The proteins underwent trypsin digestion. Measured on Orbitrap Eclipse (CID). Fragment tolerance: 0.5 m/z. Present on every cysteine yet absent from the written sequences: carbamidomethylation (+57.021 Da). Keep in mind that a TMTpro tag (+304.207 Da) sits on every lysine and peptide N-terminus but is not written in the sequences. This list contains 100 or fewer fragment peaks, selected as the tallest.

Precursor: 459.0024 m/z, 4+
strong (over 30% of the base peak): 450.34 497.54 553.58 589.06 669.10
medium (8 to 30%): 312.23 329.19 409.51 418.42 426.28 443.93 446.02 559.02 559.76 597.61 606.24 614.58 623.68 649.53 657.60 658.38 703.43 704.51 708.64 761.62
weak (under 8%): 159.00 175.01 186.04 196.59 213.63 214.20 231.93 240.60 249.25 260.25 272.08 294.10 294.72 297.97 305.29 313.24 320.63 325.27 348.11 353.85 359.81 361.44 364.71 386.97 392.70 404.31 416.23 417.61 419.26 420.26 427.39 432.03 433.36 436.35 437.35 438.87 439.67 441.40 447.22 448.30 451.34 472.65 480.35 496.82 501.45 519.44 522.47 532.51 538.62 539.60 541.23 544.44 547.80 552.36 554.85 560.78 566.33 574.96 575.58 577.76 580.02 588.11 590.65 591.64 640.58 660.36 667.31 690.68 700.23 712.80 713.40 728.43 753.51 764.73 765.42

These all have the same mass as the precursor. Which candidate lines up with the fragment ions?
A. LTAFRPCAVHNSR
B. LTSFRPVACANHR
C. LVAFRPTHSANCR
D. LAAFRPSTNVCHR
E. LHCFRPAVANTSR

B; LTSFRPVACANHR. The number of matched b and y ions is 11 for A, 25 for B, 16 for C, 12 for D and 9 for E.

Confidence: 0.99
Peak identities: y2+ = 312.23; y3+ = 426.28; y4+ = 497.54; y5++ = 329.19; y6+ = 728.43; y10++ = 614.58; y12++ = 708.64; b1+ = 418.42; b2+ = 519.44; b4+ = 753.51; b7++ = 553.58; b8++ = 589.06; b9++ = 669.10; b10++ = 704.51; b11++ = 761.62; y5+ or y11++ = 657.60; b1+ iso1 = 419.26; y3+ iso1 = 427.39